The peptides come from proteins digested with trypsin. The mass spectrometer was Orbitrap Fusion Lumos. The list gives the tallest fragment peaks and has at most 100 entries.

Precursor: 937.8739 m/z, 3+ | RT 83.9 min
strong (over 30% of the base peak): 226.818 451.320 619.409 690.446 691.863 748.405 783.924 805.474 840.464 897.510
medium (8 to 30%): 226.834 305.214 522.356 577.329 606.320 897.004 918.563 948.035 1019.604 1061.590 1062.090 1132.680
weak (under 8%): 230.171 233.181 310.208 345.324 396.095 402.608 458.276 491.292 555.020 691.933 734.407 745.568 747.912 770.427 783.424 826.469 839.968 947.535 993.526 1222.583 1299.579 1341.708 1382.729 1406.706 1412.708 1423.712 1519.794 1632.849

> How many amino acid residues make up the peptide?
A total of 17 residues.

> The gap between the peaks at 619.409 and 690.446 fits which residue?
Gap: 71.037 | Match: alanine (A) | Residue mass: 71.037

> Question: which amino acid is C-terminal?
Lysine, symbol K.

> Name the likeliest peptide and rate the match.
(tmtpro)-WDK(tmtpro)DNDIAILTLDAPAK(tmtpro)
Posterior probability: 0.99
Competing matches: -

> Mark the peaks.
305.214 [whole tag], 310.208 [y3++], 451.320 [y1], 491.292 [b1], 522.356 [y2], 577.329 [b4++], 606.320 [b2], 619.409 [y3], 690.446 [y4], 691.863 [b6++], 748.405 [b7++], 783.924 [b8++], 805.474 [y5], 840.464 [b9++], 897.004 [b10++], 897.510 [b10++ iso1], 918.563 [y6], 947.535 [b11++], 948.035 [b11++ iso1], 1019.604 [y7], 1061.590 [b13++], 1062.090 [b13++ iso1], 1132.680 [y8], 1382.729 [b6]

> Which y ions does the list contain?
y1, y2, y3, y4, y5, y6, y7 and y8.

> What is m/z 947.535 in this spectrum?
The peak at m/z 947.535 is b11++: the first 11 residues (WDKDNDIAILT), charge 2+.